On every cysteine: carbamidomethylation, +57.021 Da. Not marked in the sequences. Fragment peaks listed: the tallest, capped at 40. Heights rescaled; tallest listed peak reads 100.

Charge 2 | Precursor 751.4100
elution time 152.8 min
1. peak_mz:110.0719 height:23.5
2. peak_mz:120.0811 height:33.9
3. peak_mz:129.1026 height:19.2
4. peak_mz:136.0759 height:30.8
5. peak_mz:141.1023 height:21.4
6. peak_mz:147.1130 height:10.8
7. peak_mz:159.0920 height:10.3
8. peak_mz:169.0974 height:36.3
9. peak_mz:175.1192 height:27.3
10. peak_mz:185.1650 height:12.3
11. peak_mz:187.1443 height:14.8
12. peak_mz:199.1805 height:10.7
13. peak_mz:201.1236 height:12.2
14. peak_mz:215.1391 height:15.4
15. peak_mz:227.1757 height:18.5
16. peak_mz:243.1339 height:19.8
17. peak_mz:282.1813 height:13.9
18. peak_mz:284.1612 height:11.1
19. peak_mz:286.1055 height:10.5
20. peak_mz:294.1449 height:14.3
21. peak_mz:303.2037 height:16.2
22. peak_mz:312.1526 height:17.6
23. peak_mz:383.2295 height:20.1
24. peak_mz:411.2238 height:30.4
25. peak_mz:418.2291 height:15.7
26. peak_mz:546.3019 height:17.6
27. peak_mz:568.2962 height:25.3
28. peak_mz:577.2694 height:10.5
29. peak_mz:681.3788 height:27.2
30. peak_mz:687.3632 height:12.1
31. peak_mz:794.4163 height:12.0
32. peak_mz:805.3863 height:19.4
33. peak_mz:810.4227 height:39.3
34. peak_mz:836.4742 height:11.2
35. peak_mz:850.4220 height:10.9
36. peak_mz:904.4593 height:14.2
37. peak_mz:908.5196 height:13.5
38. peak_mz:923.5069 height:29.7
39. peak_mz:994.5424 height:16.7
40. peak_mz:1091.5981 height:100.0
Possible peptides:
- [Gln->pyro-Glu]-QSIVPALEIANAHR 99%
Elemental formula: C66H108N20O20; Calculated mass: 1500.8049 Da; Matched intensity: 63%; Cleavages seen: 8 of 13; Source protein: 60 kDa heat shock protein, mitochondrial (HSPD1, P10809); Position in protein: 255-268; Protein's organism: Homo sapiens; Measured neutral mass: 1500.805 Da
Ions assigned:
110.0719	immonium H
141.1023	internal PA-CO
169.0974	internal PA
175.1192	y1
201.1236	internal SI
215.1391	internal LE-CO
243.1339	internal LE
282.1813	internal PAL
284.1612	a3
294.1449	b3-H2O
312.1526	b3
383.2295	a4
411.2238	b4
546.3019	y10++
568.2962	y5
681.3788	y6
810.4227	y7
923.5069	y8
994.5424	y9
1091.5981	y10

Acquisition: Sample from Homo sapiens. Recorded for this sample: material: colon mucosa biopsy (sigmoid); clinical group: healthy control; method: nanoLC C18, Q Exactive Plus, positive DDA, label-free. Peptide fragmentation: HCD.